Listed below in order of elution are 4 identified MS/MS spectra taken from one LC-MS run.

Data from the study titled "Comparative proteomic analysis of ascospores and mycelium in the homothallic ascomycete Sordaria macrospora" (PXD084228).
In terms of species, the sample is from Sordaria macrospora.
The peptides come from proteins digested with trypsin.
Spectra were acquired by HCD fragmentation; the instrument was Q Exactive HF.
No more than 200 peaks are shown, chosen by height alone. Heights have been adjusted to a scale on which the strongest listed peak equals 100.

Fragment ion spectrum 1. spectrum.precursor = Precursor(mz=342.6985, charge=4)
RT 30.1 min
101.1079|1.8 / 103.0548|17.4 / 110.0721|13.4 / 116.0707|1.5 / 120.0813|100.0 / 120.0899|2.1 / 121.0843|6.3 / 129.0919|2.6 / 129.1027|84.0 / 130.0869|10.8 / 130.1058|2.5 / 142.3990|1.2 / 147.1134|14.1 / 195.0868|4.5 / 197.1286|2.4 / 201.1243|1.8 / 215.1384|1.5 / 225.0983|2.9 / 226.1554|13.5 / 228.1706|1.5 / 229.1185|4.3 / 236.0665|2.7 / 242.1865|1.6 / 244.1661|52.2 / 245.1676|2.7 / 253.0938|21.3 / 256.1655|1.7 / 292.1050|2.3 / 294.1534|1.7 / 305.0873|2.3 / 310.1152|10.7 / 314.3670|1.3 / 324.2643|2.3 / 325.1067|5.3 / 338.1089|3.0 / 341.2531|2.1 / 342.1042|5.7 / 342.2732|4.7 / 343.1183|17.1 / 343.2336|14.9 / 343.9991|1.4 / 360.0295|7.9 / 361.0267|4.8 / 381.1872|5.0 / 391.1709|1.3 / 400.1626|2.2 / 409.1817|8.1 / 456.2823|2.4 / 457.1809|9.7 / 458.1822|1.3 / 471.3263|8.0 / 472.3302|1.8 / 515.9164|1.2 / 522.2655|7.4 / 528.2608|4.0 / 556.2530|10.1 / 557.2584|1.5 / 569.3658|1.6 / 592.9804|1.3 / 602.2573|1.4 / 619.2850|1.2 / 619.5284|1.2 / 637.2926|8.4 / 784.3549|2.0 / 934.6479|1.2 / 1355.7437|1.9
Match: FDHGVLDIKVPK
Confidence: confident
Other contenders: none
Assigned peaks: {"101.1079": "K immonium", "110.0721": "H immonium", "120.0813": "F immonium", "121.0843": "F immonium isotope", "129.1027": "y1-H2O", "130.0869": "y1-NH3", "130.1058": "y1-H2O isotope", "147.1134": "y1", "195.0868": "int HG", "197.1286": "int VP", "201.1243": "int LD-CO", "225.0983": "int DH-CO", "226.1554": "y2-H2O", "228.1706": "int KV", "229.1185": "int LD", "242.1865": "int IK", "244.1661": "y2", "245.1676": "y2 isotope", "253.0938": "int DH", "310.1152": "int DHG", "341.2531": "int IKV", "400.1626": "b3", "409.1817": "int DHGV", "456.2823": "int DIKV", "457.1809": "b4", "458.1822": "b4 isotope", "471.3263": "y4", "472.3302": "y4 isotope", "528.2608": "a5", "556.2530": "b5", "557.2584": "b5 isotope", "784.3549": "b7"}

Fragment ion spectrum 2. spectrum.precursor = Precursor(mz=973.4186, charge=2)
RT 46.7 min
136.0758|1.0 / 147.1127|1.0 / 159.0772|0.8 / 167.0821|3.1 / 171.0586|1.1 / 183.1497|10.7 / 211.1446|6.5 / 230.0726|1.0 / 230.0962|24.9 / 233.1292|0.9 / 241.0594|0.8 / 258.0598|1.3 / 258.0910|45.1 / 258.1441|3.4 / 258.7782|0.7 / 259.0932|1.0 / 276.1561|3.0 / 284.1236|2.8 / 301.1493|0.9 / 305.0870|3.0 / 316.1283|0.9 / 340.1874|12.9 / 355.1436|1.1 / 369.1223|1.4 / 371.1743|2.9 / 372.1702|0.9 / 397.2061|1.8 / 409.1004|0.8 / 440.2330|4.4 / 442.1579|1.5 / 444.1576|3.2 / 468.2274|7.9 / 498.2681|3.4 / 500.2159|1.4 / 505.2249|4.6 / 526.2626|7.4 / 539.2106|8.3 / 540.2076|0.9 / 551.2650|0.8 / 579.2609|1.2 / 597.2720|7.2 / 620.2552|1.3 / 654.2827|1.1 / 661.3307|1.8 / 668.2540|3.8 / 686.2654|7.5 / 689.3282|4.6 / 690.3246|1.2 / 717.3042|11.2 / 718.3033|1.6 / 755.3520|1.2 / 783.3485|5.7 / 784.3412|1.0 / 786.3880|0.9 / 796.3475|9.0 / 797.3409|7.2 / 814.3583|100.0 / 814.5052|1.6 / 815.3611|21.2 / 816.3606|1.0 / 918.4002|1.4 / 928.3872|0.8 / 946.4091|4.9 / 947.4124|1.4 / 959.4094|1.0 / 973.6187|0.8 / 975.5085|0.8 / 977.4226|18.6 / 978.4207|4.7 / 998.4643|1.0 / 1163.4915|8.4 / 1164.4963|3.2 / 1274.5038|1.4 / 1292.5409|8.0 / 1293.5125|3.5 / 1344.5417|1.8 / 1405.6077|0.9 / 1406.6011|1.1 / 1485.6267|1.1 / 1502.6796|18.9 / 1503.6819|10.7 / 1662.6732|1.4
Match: GEPC[Carbamidomethyl]PIEWYPPDNDEK
Confidence: confident
Other contenders: none
Assigned peaks: {"136.0758": "Y immonium", "147.1127": "y1", "159.0772": "a2", "183.1497": "int PI-CO", "211.1446": "int PI", "230.0962": "int PC[Carbamidomethyl]-CO", "258.0910": "int PC[Carbamidomethyl]", "258.1441": "y2-H2O", "259.0932": "int PC[Carbamidomethyl] isotope", "276.1561": "y2", "284.1236": "b3", "316.1283": "int EW", "340.1874": "int PIE", "355.1436": "int PC[Carbamidomethyl]P", "371.1743": "int C[Carbamidomethyl]PI", "442.1579": "int PDND", "444.1576": "b4", "468.2274": "int PC[Carbamidomethyl]PI", "500.2159": "int C[Carbamidomethyl]PIE", "505.2249": "y4", "526.2626": "int PIEW", "539.2106": "int PPDND", "597.2720": "int PC[Carbamidomethyl]PIE", "620.2552": "y5", "668.2540": "int PPDNDE", "689.3282": "int PIEWY", "717.3042": "y6", "718.3033": "y6 isotope", "783.3485": "int PC[Carbamidomethyl]PIEW", "796.3475": "y7-H2O", "814.3583": "y7", "815.3611": "y7 isotope", "816.3606": "y7 2nd isotope", "959.4094": "y8-H2O", "977.4226": "y8", "978.4207": "y8 isotope", "1163.4915": "y9", "1164.4963": "y9 isotope", "1292.5409": "y10", "1502.6796": "y12", "1503.6819": "y12 isotope"}

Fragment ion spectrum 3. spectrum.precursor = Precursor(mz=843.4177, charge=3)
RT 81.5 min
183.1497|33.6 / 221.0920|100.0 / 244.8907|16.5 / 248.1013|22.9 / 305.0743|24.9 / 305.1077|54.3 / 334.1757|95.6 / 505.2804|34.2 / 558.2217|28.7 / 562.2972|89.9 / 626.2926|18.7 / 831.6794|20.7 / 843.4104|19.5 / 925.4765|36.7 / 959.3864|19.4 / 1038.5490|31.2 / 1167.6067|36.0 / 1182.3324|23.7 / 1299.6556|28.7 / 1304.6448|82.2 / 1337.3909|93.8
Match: YGIIC[Carbamidomethyl]M[Oxidation]EDLIHEIYTVGPNFK
Confidence: probable
Other contenders: none
Assigned peaks: {"221.0920": "b2", "334.1757": "b3", "505.2804": "y4", "562.2972": "y5", "843.4104": "p^3+", "925.4765": "y8", "1038.5490": "y9", "1167.6067": "y10", "1304.6448": "y11"}

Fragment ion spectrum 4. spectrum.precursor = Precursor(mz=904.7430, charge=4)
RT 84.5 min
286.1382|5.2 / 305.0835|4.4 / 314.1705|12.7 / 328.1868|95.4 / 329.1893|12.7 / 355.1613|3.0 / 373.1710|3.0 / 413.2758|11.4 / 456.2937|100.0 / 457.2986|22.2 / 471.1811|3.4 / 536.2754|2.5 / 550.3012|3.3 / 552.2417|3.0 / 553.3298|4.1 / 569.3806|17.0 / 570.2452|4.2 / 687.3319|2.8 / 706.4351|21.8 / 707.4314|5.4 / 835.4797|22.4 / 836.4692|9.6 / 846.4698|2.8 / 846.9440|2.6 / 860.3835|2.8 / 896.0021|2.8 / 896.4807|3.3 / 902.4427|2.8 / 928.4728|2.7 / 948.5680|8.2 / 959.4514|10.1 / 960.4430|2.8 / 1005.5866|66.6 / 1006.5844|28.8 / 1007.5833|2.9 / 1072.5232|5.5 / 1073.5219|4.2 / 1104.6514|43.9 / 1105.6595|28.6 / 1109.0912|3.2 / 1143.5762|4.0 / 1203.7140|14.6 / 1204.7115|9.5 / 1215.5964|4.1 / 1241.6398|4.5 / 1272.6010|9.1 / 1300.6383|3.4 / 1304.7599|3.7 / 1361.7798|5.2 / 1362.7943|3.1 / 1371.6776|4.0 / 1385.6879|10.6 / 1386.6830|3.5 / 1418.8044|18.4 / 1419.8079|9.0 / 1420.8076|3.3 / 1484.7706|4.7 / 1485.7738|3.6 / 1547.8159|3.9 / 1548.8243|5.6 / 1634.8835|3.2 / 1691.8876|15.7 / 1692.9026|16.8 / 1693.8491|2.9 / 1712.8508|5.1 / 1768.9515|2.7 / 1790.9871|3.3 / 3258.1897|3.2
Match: VLDIGSGSGYLTHVIAELVGSEGGTVVGLEHIPALR
Confidence: probable
Other contenders: none
Assigned peaks: {"286.1382": "int DIG", "314.1705": "int IAE", "328.1868": "b3", "329.1893": "b3 isotope", "373.1710": "int DIGS", "456.2937": "y4", "457.2986": "y4 isotope", "569.3806": "y5", "706.4351": "y6", "835.4797": "y7", "846.4698": "y17^2+", "896.0021": "y18^2+", "948.5680": "y8", "1005.5866": "y9", "1006.5844": "y9 isotope", "1007.5833": "y9 2nd isotope", "1104.6514": "y10", "1105.6595": "y10 isotope", "1203.7140": "y11", "1204.7115": "y11 isotope", "1300.6383": "b13", "1304.7599": "y12", "1361.7798": "y13", "1362.7943": "y13 isotope", "1418.8044": "y14", "1419.8079": "y14 isotope", "1420.8076": "y14 2nd isotope", "1634.8835": "y16", "1691.8876": "y17", "1692.9026": "y17 isotope", "1693.8491": "y34-NH3^2+", "1712.8508": "b17", "1790.9871": "y18"}